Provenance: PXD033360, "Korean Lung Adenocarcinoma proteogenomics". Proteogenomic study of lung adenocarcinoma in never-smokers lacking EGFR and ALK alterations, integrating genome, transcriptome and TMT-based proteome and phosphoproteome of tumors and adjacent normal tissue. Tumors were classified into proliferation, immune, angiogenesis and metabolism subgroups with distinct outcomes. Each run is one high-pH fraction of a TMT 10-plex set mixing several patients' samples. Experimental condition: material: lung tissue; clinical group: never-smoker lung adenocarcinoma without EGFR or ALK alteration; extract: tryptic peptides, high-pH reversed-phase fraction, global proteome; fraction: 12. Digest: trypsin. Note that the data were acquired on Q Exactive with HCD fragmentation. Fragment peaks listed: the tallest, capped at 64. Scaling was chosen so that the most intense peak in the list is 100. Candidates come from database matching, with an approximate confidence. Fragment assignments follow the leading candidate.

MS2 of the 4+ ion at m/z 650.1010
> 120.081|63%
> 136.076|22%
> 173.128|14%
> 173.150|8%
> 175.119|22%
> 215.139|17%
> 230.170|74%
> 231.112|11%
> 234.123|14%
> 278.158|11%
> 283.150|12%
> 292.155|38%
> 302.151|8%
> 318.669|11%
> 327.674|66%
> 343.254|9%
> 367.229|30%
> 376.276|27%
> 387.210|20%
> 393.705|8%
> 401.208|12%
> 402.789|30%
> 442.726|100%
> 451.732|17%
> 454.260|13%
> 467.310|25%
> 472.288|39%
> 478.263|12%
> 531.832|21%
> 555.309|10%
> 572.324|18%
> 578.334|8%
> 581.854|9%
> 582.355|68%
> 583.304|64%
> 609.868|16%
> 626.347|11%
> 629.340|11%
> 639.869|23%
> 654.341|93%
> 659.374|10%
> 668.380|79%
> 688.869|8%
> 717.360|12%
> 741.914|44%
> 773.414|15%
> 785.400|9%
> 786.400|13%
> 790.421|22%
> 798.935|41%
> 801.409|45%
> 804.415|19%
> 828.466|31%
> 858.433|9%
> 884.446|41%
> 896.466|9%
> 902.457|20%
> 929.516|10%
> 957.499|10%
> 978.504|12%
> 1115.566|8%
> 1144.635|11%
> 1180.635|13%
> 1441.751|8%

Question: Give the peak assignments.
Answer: 376.276 [y1+], 402.789 [y3++], 467.310 [y4++], 531.832 [y5++], 582.355 [y6++], 639.869 [y7++], 668.380 [y8++], 741.914 [y9++], 798.935 [y10++], 367.229 [b1+], 454.260 [b2+], 583.304 [b3+], 292.155 [b3++], 654.341 [b4+], 327.674 [b4++], 801.409 [b5+], 401.208 [b5++], 902.457 [b6+], 451.732 [b6++], 1115.566 [b8+], 659.374 [y8-H2O++], 790.421 [y10-NH3++], 283.150 [b3-H2O++], 318.669 [b4-H2O++], 884.446 [b6-H2O+], 442.726 [b6-H2O++], 555.309 [a3+], 626.347 [a4+], 773.414 [a5+], 120.081 [Imm-F], 230.170 [whole tag]

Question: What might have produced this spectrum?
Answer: (tmt)-HSEAFTVNFGDTEEAK(tmt)K(tmt) - firm

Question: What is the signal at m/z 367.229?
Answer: At m/z 367.229: b1+, corresponding to the first residue (H), charge 1+.

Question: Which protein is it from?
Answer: Alpha-1-antitrypsin (SERPINA1, P01009), residues 163 to 179.

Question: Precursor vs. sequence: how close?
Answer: The theoretical m/z is 650.1008, which gives an error of +0.3 ppm.